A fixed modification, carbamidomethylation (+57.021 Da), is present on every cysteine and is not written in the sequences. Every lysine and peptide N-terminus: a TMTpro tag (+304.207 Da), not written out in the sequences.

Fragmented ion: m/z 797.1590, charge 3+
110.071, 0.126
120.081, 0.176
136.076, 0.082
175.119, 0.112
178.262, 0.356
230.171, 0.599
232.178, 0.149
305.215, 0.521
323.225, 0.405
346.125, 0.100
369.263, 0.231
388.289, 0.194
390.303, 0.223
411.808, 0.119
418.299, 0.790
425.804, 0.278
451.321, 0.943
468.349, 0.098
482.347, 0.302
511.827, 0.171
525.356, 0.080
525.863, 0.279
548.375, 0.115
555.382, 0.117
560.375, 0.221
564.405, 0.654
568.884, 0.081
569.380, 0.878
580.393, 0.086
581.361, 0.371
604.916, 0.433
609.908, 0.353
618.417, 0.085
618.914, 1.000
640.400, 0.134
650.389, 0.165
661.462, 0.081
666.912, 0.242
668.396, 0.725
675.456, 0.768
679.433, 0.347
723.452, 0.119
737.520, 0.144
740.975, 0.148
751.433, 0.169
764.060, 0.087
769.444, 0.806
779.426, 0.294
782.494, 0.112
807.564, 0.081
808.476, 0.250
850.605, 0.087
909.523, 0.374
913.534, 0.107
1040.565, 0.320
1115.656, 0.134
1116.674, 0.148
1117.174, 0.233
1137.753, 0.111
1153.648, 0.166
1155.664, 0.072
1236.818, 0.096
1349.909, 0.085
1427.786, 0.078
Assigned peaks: 305.215 = intact tag | 346.125 = internal TED | 369.263 = b(1)^2 | 425.804 = b(2)^2 | 451.321 = y(1) | 482.347 = b(3)^2 | 525.863 = b(4)^2 | 560.375 = b(5)-H2O^2 | 564.405 = y(2) | 569.380 = b(5)^2 | 609.908 = b(6)-H2O^2 | 618.914 = b(6)^2 | 675.456 = b(7)^2 | 679.433 = y(3) | 737.520 = b(1) | 740.975 = b(8)^2 | 782.494 = b(9)-H2O^2 | 808.476 = y(4) | 850.605 = b(2) | 909.523 = y(5) | 913.534 = b(11)^2 | 1040.565 = y(6) | 1137.753 = b(5) | 1153.648 = y(7) | 1236.818 = b(6) | 1349.909 = b(7)
First choice: KIISSVIMTEDIK, probability 0.99
Mods: only the fixed ones | Molecular formula: C89[13C]21H192N18[15N]6O30S | Theoretical neutral mass: 2388.4484 Da | Precursor mass error: +2.9 ppm | Matched intensity: 51% | Cleavages seen: 12 of 12 | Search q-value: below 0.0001 | Neutral mass: 2388.455 Da

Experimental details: Sample origin: Mus musculus. Experimental condition: material: heart. Digestion: trypsin. Instrument: Orbitrap Fusion Lumos (fragmentation by HCD).